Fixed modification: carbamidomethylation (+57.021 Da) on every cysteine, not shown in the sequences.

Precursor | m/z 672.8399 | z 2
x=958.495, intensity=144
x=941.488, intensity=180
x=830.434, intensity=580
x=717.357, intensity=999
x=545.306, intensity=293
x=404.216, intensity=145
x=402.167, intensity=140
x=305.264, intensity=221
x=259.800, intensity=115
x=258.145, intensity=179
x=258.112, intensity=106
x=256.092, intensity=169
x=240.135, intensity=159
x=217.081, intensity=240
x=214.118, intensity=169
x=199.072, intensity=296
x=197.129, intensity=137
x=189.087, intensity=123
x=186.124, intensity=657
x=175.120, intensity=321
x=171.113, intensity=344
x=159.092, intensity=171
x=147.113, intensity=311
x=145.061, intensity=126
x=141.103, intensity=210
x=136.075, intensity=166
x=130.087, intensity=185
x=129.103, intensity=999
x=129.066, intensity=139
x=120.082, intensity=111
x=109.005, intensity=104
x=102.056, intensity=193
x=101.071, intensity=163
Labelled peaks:
y(6) 717.357
y(7) 830.434
b(2) 171.113
y(1) 175.120
y(4) 545.306
E immonium 102.056
b(3) 258.145
Q immonium 101.071
b(3)-H2O 240.135
y(8) 958.495
ID: LGSEQLGDLQER
Est. probability: 99%
Modifications: none
Elemental formula: C55H93N17O22
Calculated mass: 1343.6681 Da
Mass error: -2.1 ppm
Share of listed intensity explained: 39%
Cleavages seen: 7 of 11
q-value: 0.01
Taxon: Cupriavidus necator
Measured neutral mass: 1343.665 Da

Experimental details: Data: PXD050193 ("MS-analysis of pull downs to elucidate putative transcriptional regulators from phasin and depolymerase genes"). Organism(s): Cupriavidus necator H16. The sample: strain: Re2058/pCB113 (derived from H16); material: promoter pull-down eluate from crude protein extract; medium: mineral salts medium with canola oil and urea; treatment: promoter DNA pull-down. The proteins were cleaved with trypsin. Note that the instrument was Q Exactive HF. These are deconvoluted peaks, so an ion of higher charge, the precursor included, can appear at its 1+ m/z.